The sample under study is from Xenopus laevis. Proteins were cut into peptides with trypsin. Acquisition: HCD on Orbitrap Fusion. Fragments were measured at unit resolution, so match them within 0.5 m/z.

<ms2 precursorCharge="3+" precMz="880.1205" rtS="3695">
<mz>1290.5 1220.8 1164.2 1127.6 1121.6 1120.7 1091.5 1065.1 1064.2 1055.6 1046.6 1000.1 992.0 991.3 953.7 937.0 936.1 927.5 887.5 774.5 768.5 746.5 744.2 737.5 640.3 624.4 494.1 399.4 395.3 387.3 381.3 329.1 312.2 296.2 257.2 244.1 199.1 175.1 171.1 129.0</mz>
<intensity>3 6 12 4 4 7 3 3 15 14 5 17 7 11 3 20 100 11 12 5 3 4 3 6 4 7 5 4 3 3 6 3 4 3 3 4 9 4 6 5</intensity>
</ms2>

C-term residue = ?
Residue: arginine (R).

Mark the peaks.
[(936.1, "y17++"), (1000.1, "y18++ or b19++"), (1064.2, "y19++"), (1164.2, "y21++"), (887.5, "y16++"), (991.3, "y18-H2O++ or b19-H2O++"), (199.1, "b2"), (1120.7, "y20++"), (737.5, "y6"), (381.3, "b4-H2O"), (171.1, "a2"), (1220.8, "y22++"), (774.5, "y14++"), (1127.6, "y10"), (175.1, "y1"), (399.4, "b4"), (312.2, "b3"), (768.5, "b7")]

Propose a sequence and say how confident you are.
VVLSLQQPPESMSDSSSEPRVPLR - 0.99

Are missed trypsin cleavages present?
Uncut after R20; total 1.

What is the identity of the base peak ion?
m/z 936.1 is due to y17++, that is, the last 17 residues (PPESMSDSSSEPRVPLR), charge 2+.

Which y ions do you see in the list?
y1, y6, y10, y14, y16, y17, y19, y20, y21 and y22.

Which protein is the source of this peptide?
Nuclear pore complex protein Nup98-Nup96 (nup98l.L, A0A8J1MAR3), residues 1735 to 1758; number of other genes with the same peptide: 1.